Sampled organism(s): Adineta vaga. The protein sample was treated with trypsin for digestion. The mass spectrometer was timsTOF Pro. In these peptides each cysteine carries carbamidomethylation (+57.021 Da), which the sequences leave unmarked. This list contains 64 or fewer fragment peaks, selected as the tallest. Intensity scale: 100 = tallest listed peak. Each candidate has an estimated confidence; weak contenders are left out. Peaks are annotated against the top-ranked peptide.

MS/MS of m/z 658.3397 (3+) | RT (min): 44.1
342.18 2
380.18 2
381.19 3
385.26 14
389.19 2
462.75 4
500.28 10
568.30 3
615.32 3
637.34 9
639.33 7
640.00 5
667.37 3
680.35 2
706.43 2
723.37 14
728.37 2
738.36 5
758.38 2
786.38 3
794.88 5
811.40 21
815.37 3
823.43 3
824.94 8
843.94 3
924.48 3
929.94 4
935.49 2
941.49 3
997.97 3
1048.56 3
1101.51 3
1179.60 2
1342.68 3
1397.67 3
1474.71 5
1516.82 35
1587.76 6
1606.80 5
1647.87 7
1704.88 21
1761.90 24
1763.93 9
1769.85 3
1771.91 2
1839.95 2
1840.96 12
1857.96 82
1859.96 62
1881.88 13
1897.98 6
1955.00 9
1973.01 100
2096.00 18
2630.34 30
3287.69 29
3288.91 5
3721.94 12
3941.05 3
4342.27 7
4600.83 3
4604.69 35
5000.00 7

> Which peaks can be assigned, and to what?
y3	385.26
y4	500.28
y5	637.34
y7	811.40
y8	924.48
y8++	462.75
y13	1516.82
y14	1647.87
y15	1704.88
y16	1761.90
y18+++	639.33
b16++	794.88
y15-H2O++	843.94
y17-H2O	1840.96
y18-H2O	1897.98
b15-H2O++	728.37
prec	1973.01
int(PRPIEL)	706.43

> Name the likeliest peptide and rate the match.
GGPGGMPRPIELSSHDPLR
Probability: 99%